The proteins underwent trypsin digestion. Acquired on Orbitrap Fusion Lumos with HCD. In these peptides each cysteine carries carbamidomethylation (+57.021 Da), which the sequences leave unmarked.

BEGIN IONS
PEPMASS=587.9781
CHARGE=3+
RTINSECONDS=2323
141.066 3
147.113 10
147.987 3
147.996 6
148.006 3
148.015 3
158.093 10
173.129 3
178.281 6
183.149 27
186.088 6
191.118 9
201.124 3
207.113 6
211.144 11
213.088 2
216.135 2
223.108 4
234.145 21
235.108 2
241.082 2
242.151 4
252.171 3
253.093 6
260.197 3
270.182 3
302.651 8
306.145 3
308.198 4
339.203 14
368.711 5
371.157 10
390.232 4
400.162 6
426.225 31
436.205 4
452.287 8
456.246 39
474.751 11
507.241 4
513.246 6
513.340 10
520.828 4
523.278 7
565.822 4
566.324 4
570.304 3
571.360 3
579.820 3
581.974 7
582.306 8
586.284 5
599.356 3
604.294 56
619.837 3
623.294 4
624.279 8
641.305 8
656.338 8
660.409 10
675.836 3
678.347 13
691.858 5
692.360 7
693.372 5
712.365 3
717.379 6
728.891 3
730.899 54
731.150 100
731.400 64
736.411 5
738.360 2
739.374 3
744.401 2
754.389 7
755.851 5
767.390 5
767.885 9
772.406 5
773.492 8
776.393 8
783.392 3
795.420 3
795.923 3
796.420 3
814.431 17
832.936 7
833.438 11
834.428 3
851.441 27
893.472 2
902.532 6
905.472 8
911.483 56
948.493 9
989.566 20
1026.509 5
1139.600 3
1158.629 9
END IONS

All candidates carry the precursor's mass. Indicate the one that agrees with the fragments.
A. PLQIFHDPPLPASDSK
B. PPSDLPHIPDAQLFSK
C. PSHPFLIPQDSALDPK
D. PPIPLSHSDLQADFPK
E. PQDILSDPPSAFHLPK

PLQIFHDPPLPASDSK, candidate A.

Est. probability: 99%
Peak labels: 147.113 y1 | 183.149 a2 | 211.144 b2 | 213.088 int. DP | 216.135 y2-H2O | 234.145 y2 | 242.151 int. LQ | 253.093 int. HD | 302.651 y6++ | 308.198 int. PPL | 339.203 b3 | 368.711 b6++ | 371.157 int. PASD | 400.162 int. FHD | 426.225 b7++ | 436.205 y4 | 452.287 b4 | 456.246 y9++ | 474.751 b8++ | 507.241 y5 | 513.246 int. IFHD | 523.278 b9++ | 571.360 a5 | 579.820 b10++ | 581.974 precursor-H2O+++ | 582.306 precursor-NH3+++ | 586.284 y6-H2O | 599.356 b5 | 604.294 y6 | 619.837 b11-NH3++ | 712.365 y13++ | 717.379 y7 | 736.411 b6 | 767.390 y14-H2O++ | 767.885 y14-NH3++ | 776.393 y14++ | 796.420 y8-H2O | 814.431 y8 | 832.936 y15++ | 833.438 b7-H2O | 851.441 b7 | 893.472 y9-H2O | 911.483 y9 | 948.493 b8 | 1026.509 y10 | 1158.629 b10